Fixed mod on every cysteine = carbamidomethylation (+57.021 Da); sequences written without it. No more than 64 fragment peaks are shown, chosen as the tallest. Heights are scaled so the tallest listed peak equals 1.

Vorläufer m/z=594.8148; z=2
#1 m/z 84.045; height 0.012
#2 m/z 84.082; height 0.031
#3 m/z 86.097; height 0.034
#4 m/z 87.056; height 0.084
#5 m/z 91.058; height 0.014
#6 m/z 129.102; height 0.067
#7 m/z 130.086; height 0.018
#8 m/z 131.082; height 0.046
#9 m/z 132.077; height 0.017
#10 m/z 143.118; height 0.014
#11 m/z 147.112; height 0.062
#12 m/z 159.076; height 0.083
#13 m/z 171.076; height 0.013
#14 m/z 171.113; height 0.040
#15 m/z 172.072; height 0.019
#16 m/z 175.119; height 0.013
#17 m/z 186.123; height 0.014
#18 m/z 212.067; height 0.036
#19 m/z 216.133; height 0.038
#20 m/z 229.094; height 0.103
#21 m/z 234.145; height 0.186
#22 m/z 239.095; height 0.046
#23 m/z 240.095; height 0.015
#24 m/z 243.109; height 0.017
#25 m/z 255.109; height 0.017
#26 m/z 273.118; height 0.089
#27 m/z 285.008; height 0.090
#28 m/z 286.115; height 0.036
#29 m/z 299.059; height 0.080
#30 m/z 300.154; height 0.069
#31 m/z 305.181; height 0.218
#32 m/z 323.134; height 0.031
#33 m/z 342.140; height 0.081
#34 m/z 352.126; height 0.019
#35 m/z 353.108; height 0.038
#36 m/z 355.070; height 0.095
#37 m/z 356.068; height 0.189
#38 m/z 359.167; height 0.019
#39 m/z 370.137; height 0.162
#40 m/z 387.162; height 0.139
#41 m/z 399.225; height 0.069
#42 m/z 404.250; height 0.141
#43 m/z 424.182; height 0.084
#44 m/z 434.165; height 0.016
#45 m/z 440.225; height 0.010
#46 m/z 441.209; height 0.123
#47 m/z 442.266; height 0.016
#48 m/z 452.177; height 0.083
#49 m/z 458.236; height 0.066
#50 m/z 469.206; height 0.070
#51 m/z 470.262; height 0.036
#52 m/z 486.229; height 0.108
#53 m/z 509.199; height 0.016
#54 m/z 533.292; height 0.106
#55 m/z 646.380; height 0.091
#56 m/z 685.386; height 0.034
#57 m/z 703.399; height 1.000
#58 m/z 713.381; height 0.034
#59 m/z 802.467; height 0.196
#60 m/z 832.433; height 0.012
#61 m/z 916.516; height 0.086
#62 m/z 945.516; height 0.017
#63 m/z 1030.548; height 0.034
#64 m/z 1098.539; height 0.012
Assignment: TGNNVGLEVASK (0.99)
Modifications: none
Chemical formula: C49H85N15O19
Theoretical neutral mass: 1187.6146 Da
Share of listed intensity explained: 74%
Cleavages seen: 10 of 11
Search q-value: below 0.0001
Organism: Verticillium dahliae
Precursor neutral mass: 1187.615 Da
Order not fixed by the main ion series: T1-G2
Peak labels: 84.045: imm E-H2O, 84.082: imm K-NH3, 86.097: imm L/I, 87.056: imm N, 129.102: y1-H2O, 130.086: y1-NH3, 131.082: a2, 143.118: internal GL-CO, 147.112: y1, 159.076: b2, 171.113: internal GL, 172.072: internal GN, 216.133: y2-H2O, 229.094: internal NN, 234.145: y2, 255.109: b3-H2O, 273.118: b3, 286.115: internal GNN, 300.154: internal GLE, 305.181: y3, 359.167: a4, 370.137: b4-NH3, 387.162: b4, 399.225: internal VGLE, 404.250: y4, 458.236: a5, 469.206: b5-NH3, 486.229: b5, 533.292: y5, 646.380: y6, 685.386: y7-H2O, 703.399: y7, 802.467: y8, 916.516: y9, 1030.548: y10

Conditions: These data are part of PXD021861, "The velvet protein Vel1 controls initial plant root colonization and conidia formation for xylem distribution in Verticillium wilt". Sample origin: Verticillium dahliae JR2. Protease for the digest: trypsin. Spectrometer: Q Exactive HF. Fragments with a clear isotope pattern were recalculated as singly charged ions.